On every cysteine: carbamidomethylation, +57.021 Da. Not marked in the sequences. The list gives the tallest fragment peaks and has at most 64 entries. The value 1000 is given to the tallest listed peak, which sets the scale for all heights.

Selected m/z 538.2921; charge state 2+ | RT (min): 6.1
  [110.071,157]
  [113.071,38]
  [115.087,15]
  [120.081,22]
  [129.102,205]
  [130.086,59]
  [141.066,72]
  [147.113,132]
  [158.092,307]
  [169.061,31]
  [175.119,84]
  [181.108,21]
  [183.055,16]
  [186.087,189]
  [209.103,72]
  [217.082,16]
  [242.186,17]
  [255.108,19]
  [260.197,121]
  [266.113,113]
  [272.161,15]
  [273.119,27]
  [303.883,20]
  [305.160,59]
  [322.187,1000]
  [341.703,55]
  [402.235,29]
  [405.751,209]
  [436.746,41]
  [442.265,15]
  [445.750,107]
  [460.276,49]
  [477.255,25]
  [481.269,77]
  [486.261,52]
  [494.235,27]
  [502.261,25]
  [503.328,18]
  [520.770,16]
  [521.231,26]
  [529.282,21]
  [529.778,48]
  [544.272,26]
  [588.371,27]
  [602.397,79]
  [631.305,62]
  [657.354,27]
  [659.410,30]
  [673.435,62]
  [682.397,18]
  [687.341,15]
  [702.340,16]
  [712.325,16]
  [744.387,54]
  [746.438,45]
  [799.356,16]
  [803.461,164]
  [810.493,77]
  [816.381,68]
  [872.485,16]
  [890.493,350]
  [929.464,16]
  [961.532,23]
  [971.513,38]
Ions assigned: y1 (147.11) | y2 (260.20) | y4 (460.28) | y5 (588.37) | y6 (659.41) | y7 (746.44) | y8 (803.46) | y8 2+ (402.24) | y9 (890.49) | y9 2+ (445.75) | y10 (961.53) | y10 2+ (481.27) | b2 (186.09) | b3 (273.12) | b8 (687.34) | b9 (816.38) | b10 (929.46) | y1-H2O (129.10) | y1-NH3 (130.09) | y2-H2O (242.19) | y4-H2O (442.27) | y9-H2O (872.49) | y9-H2O 2+ (436.75) | b2-NH3 (169.06) | b3-H2O (255.11) | b9-NH3 (799.36) | a2 (158.09) | prec-H2O 2+ (529.28) | prec-NH3 2+ (529.78)
Match: NASGSAKAEIK (99%)
Modifications: none; Chemical formula: C44H78N14O17; Theoretical neutral mass: 1074.5669 Da; Mass error: +2.5 ppm; Intensity explained: 46%; From protein: Titin (TTN, Q8WZ42); Position in protein: 28962-28972; Neutral mass: 1074.570 Da; Stretches of unproven order: none

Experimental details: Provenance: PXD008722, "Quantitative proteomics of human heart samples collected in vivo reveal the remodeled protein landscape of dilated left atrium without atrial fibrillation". Taxonomy: Homo sapiens. Experimental condition: material: right atrium biopsy; clinical group: mitral valve regurgitation; fraction: 6. Digested with trypsin. Acquisition: HCD on Q Exactive.